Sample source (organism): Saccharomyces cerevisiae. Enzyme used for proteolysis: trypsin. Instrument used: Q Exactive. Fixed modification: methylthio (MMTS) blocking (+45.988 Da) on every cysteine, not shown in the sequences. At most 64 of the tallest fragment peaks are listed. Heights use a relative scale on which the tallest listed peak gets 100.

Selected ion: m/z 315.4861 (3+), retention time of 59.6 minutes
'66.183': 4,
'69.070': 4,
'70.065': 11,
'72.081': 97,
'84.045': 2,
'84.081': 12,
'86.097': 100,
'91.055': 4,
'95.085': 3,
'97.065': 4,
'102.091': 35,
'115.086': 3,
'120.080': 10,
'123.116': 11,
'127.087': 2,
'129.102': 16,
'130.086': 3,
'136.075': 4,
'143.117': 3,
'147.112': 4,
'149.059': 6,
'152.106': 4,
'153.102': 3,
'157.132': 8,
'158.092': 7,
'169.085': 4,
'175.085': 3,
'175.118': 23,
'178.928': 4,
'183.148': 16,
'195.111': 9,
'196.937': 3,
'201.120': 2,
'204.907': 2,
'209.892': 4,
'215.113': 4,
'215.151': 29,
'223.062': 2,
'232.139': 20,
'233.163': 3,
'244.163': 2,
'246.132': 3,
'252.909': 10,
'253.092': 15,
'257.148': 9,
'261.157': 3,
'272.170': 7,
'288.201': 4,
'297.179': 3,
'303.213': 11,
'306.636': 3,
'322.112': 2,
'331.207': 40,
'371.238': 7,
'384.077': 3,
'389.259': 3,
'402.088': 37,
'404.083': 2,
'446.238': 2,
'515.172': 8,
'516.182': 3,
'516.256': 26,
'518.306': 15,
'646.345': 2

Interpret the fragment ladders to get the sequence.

The 3+ precursor ion, m/z 315.4861, has neutral mass 943.436 Da.

y ions: C-terminus first, starting mass water plus a proton (19.018):
y1 175.118: +156.100 = R
y2 232.139: +57.021 = G
y3 331.207: +99.068 = V
Last y ion to whole peptide (MH+): 613.24 = a stretch of undetermined residues

Starting from a proton (1.007), the b series reads from the N-terminus:
b2 253.092: +252.085 = a gap that could be D + H
b3 402.088: +148.996 = C(+45.99)
b4 515.172: +113.084 = L/I

b 515.172 plus y 331.207 differs from the neutral mass plus two protons by 99.07 = V

Sequence with mass gaps: [252.085 Da]CLVVGR. Read L as L or I.

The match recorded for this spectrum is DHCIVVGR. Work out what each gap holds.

DH accounts for the 252.085 gap (calc. 252.086).
Peptide mass: 943.437 Da (calculated).

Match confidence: 99%
Interpreted peaks: y1+ (175.118), y2+ (232.139), y3+ (331.207), b2+ (253.092), b3+ (402.088), b4+ (515.172), y1-NH3+ (158.092), y2-NH3+ (215.113), b3-H2O+ (384.077), imm. V (72.081), imm. L/I (86.097)